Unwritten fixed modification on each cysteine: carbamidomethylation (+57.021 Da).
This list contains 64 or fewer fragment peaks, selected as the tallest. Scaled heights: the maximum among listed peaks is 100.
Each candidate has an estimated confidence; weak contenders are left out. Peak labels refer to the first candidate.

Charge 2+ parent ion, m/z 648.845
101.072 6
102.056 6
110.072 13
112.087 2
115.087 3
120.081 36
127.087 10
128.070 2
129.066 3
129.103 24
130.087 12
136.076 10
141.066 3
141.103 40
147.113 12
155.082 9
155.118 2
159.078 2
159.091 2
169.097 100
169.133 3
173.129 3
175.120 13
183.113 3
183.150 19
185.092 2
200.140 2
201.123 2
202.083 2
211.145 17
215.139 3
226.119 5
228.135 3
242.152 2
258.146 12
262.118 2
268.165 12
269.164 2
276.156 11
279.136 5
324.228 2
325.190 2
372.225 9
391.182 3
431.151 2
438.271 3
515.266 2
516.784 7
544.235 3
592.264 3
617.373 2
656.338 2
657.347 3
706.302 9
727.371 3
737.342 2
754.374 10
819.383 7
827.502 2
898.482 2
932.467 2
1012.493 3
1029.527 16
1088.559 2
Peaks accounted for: b2 (169.097), a2 (141.103), y1-H2O (129.103), internal PL-CO (183.150), internal PL (211.145), y9 (1029.527), y1-NH3 (130.087), b3 (268.165), y1 (147.113), y2-H2O (258.146), y2 (276.156), y6 (706.302), y7 (819.383), imm(E) (102.056), y3 (391.182), y5 (592.264), internal PLLN (438.271), y9-NH3 (1012.493), internal LN (228.135), y8 (932.467), internal PLL (324.228), internal LN-CO (200.140), internal NSNN[Deamidated] (431.151), internal NS (202.083), y9²⁺ (515.266)
Proposed peptides:
1. PAVPLLNSNN[Deamidated]EK | 0.95
Modifications: deamidation on N10
Elemental formula: C56H93N15O20
Intensity explained: 62%
Bond coverage: 9 of 11
Protein match: Platelet endothelial cell adhesion molecule (PECAM1, P16284)
Residues whose order the peaks leave open: P1-A2, S8-N9

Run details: Sampled organism(s): Homo sapiens. Sample conditions: strain: HUVEC (primary human umbilical vein endothelial cells); material: endothelial cells; extract: cytoplasmic protein fraction; treatment: untreated control; method: Q Exactive, data-dependent acquisition, label-free. Protease: trypsin. Precursors were fragmented using HCD.